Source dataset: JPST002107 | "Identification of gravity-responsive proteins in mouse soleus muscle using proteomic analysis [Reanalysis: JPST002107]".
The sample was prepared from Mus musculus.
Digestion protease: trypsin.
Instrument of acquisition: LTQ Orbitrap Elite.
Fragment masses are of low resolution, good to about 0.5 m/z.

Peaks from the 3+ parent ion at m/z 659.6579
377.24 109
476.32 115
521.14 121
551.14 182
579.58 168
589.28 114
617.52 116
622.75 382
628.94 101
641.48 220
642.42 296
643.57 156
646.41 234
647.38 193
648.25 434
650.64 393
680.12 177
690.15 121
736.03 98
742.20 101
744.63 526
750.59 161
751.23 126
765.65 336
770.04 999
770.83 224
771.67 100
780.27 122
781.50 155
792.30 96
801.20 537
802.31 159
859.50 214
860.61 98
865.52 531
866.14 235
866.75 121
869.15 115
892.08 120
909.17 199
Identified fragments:
* 589.28 = y5
* 551.14 = y9++
* 680.12 = y11++
* 744.63 = y12++
* 801.20 = y13++
* 865.52 = y14++
* 909.17 = y15++
* 377.24 = b3
* 859.50 = b14++
Interpretation: C(+57.02)SELEEELK(+57.02)NVTNNLK
P(correct): 0.35
Also possible: C(+57.02)SELEE(+57.02)ELKNVTNNLK, 0.10; C(+57.02)SELEEE(+57.02)LKNVTNNLK, 0.10